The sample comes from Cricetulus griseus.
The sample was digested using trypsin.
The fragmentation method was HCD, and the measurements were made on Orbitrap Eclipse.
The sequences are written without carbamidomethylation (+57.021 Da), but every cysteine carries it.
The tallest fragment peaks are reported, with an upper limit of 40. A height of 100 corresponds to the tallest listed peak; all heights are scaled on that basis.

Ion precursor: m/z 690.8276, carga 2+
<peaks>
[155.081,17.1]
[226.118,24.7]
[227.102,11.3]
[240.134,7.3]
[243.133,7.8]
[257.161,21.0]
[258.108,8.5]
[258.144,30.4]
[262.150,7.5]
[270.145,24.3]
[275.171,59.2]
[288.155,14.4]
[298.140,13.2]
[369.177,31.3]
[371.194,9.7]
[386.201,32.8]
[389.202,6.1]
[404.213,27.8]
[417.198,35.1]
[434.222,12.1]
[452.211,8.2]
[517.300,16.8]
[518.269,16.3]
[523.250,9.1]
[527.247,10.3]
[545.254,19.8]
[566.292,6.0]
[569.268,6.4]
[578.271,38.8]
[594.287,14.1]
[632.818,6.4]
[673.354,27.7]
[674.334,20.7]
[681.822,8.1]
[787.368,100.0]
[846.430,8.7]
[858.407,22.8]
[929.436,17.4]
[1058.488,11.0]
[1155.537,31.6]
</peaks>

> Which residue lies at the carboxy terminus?
R, arginine.

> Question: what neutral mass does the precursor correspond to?
With 1.00728 as the proton mass, (m/z − 1.00728) × 2 = 1379.641 Da.

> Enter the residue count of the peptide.
Length: 16 residues.

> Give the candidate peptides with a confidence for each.
PGAPEAAPGDGAGASR, 99%

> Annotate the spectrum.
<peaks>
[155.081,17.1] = b2
[226.118,24.7] = b3
[227.102,11.3] = int PE
[240.134,7.3] = int AAP
[243.133,7.8] = unassigned
[257.161,21.0] = unassigned
[258.108,8.5] = unassigned
[258.144,30.4] = unassigned
[262.150,7.5] = y2
[270.145,24.3] = unassigned
[275.171,59.2] = unassigned
[288.155,14.4] = unassigned
[298.140,13.2] = int APE
[369.177,31.3] = int APEA
[371.194,9.7] = unassigned
[386.201,32.8] = unassigned
[389.202,6.1] = unassigned
[404.213,27.8] = unassigned
[417.198,35.1] = unassigned
[434.222,12.1] = unassigned
[452.211,8.2] = b5
[517.300,16.8] = unassigned
[518.269,16.3] = y6
[523.250,9.1] = b6
[527.247,10.3] = unassigned
[545.254,19.8] = unassigned
[566.292,6.0] = a7
[569.268,6.4] = y13-H2O++
[578.271,38.8] = y13++
[594.287,14.1] = b7
[632.818,6.4] = unassigned
[673.354,27.7] = unassigned
[674.334,20.7] = unassigned
[681.822,8.1] = precursor-H2O++
[787.368,100.0] = y9
[846.430,8.7] = unassigned
[858.407,22.8] = y10
[929.436,17.4] = y11
[1058.488,11.0] = y12
[1155.537,31.6] = y13
</peaks>

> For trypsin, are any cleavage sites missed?
Missed cleavages: none.

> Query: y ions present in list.
y2, y6, y9, y10, y11, y12 and y13.